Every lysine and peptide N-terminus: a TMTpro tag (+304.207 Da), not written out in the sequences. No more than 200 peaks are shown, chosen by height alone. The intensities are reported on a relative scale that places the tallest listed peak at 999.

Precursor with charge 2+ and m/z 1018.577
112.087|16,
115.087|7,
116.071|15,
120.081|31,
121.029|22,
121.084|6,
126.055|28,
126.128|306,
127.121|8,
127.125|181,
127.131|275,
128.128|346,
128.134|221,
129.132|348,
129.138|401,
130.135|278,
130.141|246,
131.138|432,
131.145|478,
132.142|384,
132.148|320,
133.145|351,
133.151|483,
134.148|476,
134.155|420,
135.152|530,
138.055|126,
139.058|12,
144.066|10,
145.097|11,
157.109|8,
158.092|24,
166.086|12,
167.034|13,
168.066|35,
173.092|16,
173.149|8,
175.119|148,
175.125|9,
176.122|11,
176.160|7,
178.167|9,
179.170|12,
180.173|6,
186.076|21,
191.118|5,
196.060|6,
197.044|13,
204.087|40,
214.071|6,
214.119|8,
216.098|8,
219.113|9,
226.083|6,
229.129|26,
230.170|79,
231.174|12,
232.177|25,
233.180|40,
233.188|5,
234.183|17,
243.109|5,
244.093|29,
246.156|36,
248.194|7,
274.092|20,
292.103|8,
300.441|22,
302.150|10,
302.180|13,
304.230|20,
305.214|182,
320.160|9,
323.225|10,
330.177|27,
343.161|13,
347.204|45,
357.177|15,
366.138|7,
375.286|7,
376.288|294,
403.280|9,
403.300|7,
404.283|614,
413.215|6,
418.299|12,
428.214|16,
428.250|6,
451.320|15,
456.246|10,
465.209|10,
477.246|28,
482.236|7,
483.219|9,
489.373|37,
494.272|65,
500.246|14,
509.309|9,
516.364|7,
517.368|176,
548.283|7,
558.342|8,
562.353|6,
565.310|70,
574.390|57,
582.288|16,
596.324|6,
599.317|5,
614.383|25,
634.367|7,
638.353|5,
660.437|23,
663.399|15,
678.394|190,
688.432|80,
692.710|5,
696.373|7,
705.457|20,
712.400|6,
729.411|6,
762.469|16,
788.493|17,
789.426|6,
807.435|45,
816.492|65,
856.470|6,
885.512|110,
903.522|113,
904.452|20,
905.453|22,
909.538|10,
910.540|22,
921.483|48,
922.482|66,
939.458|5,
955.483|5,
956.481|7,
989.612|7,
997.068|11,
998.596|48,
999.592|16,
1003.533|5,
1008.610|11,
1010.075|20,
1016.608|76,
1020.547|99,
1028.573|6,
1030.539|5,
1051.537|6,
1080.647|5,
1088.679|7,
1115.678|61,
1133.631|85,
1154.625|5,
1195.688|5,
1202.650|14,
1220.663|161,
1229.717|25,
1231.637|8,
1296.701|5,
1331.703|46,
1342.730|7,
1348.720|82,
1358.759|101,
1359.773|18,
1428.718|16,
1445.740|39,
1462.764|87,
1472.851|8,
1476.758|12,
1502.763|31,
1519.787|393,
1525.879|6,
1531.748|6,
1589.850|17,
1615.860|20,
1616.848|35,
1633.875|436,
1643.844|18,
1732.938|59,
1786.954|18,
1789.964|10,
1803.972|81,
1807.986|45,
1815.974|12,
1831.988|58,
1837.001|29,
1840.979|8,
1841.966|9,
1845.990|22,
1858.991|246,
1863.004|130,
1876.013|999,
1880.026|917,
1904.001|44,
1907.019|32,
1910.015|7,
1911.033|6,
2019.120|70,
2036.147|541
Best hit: VIGNQSLVNELAFTAR, 0.99
Calculated mass: 2035.1387 Da
Share of listed intensity explained: 71%
From protein: Delta(3,5)-Delta(2,4)-dienoyl-CoA isomerase, mitochondrial (ECH1, Q13011)
Precursor neutral mass: 2035.139 Da
Ion assignments:
404.283  b1
2036.147  precursor
135.152  tag reporter
133.151  tag reporter
131.145  tag reporter
134.148  tag reporter
131.138  tag reporter
134.155  tag reporter
129.138  tag reporter
1519.787  y14
132.142  tag reporter
133.145  tag reporter
129.132  tag reporter
128.128  tag reporter
132.148  tag reporter
126.128  tag reporter
376.288  a1
130.135  tag reporter
127.131  tag reporter
130.141  tag reporter
128.134  tag reporter
678.394  y6
305.214  intact tag
127.125  tag reporter
517.368  b2
1220.663  y11
175.119  y1
903.522  b6
885.512  b6-H2O
1358.759  b10
1020.547  y9
1462.764  y13
1133.631  y10
1348.720  y12
688.432  b4
1016.608  b7
565.310  y5
816.492  b5
494.272  y4
1115.678  b8
574.390  b3
998.596  b7-H2O
921.483  y8
1331.703  y12-NH3
347.204  y3
807.435  y7
1445.740  y13-NH3
489.373  a2
246.156  y2
120.081  Imm-F
1502.763  y14-NH3
244.093  internal NE
477.246  y4-NH3
330.177  y3-NH3
229.129  y2-NH3
1229.717  b9
158.092  y1-NH3
660.437  a4
905.453  y8-NH3 13C
904.452  y8-NH3
1359.773  b10 13C
788.493  a5
173.092  internal TA
428.214  internal NELA
999.592  b7-H2O 13C
112.087  Imm-R-NH3
357.177  internal NEL
1202.650  y11-H2O
343.161  internal VNE
145.097  internal TA-CO
176.122  y1 13C
302.150  internal AFT-H2O
456.246  internal LVNE
320.160  internal AFT
219.113  internal AF
214.119  internal VN
216.098  internal QS
157.109  y1-H2O
127.121  tag reporter
548.283  y5-NH3
413.215  internal IGNQ
789.426  y7-H2O
428.250  internal QSLV
226.083  internal NE-H2O
121.084  Imm-F 13C
243.109  internal NQ
191.118  internal AF-CO

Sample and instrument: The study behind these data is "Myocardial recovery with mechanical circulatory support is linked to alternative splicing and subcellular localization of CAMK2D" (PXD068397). This one is from Homo sapiens. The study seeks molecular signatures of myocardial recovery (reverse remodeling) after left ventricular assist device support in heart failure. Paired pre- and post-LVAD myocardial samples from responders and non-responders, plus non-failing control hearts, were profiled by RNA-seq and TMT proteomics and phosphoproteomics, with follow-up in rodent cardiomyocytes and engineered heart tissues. Protease for the digest: trypsin. Measured on Q Exactive HF-X. The software merged each recognised isotope cluster into one peak at charge 1.